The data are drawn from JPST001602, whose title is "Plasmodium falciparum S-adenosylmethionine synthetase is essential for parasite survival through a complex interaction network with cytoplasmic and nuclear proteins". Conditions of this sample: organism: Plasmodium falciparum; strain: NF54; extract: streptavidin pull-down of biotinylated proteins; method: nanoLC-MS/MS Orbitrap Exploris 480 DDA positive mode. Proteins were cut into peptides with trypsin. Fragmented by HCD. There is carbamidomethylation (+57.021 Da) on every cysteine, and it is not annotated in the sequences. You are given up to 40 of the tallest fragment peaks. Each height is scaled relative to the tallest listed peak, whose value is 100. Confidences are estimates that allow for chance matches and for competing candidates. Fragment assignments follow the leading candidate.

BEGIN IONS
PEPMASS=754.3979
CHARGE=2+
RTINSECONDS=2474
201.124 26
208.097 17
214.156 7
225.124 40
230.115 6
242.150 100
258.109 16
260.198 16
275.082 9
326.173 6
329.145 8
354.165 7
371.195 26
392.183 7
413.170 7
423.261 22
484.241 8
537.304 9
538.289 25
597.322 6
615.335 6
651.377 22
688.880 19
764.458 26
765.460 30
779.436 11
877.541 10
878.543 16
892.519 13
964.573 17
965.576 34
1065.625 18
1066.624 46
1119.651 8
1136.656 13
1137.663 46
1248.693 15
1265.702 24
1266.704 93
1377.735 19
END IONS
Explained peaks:
201.124,a2
260.198,y2
892.519,y7
779.436,y6
537.304,y4
1119.651,y9
Possible peptides: {"DICNLLEIYNLK": 0.90}
PTMs: only the fixed ones
Molecular formula: C67H110N16O21S
Monoisotopic mass: 1506.7752 Da
Precursor error: +4.0 ppm
Cleavages seen: 5 of 11
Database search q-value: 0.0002
Observed mass: 1506.781 Da
Order taken from the database: D1-C3, N4-L5, E7-I8, Y9-N10, L11-K12
Further peaks fit a co-eluting peptide: LQEATSILLDYLK (2+), giving b2 242.150, b3 371.195, y3 423.261, y4 538.289, y5 651.377, y6 764.458, y7 877.541, y8 964.573, y9 1065.625, y10 1136.656, y11 1265.702